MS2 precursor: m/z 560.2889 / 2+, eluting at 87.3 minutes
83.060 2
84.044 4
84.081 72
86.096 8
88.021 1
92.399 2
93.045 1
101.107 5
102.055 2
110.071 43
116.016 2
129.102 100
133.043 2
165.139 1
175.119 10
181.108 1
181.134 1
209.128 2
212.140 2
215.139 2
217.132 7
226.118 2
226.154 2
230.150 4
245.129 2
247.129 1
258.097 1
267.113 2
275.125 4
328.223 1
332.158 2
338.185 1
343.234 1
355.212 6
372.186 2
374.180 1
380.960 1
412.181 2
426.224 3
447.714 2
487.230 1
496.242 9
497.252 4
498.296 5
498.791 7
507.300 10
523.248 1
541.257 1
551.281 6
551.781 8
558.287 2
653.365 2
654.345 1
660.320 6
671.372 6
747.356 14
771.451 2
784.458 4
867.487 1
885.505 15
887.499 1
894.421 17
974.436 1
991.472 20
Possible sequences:
1) KPFSYANHR [firm, 99%]
Modifications: none
Chemical formula: C51H74N16O13
Calculated mass: 1118.5621 Da
Mass error: +1.0 ppm
Bonds covered: 7 of 8
Species: Helicobacter pylori
Neutral mass: 1118.563 Da
Order not shown by the fragments: N7-H8
Fragment ions: 175.119 y1 | 426.224 y3 | 497.252 y4 | 660.320 y5 | 747.356 y6 | 374.180 y6^2 | 894.421 y7 | 447.714 y7^2 | 991.472 y8 | 496.242 y8^2 | 226.154 b2 | 487.230 y8-H2O^2 | 209.128 b2-NH3 | 355.212 b3-H2O | 101.107 a1 | 551.281 prec-H2O^2 | 332.158 internal PFS | 84.081 immonium K-NH3 | 110.071 immonium H | 551.781 prec-H2O^2 isotope

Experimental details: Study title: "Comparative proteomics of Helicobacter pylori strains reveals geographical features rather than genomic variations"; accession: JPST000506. Sample conditions: organism: Helicobacter pylori. The digest was prepared with trypsin.